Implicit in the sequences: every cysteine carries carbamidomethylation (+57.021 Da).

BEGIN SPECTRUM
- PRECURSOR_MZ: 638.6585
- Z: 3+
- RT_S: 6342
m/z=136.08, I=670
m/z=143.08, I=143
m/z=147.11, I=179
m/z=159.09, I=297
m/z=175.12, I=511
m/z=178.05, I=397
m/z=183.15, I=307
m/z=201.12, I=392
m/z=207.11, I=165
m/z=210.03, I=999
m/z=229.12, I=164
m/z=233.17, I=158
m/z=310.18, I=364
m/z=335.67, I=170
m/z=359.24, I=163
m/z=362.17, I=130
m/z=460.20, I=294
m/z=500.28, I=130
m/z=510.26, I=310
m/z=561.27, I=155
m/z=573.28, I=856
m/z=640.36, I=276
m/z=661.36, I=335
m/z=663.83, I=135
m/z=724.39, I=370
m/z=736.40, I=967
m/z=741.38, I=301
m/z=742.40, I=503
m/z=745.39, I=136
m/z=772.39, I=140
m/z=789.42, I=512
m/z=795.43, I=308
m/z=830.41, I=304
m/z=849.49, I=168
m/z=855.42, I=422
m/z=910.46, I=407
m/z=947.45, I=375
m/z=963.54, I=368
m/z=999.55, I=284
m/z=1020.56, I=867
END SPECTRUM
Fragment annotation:
147.11 y1
661.36 y6
789.42 y7
999.55 y9
500.28 y9(2+)
229.12 b2
772.39 y7-NH3
201.12 a2
159.09 Imm-W
Proposed sequence: VEGLWENSPIQANDLTK
Certainty: 90%
Other possibilities: none
Monoisotopic mass: 1912.9531 Da
Matched intensity: 17%
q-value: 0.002
Observed mass: 1912.954 Da
Order not fixed by the main ion series: V1-E2, G3-S8, P9-I10, A12-T16
Likely also present: MRGDLPANFDATIAEYK, charge 3, m/z 637.98; its peaks: y2 310.18, b4 460.20, y4 510.26, b5 573.28, y6 724.39, b7 741.38, y7 795.43, b8 855.42, y8 910.46

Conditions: Digestion was done with trypsin. Note that the instrument was Q Exactive.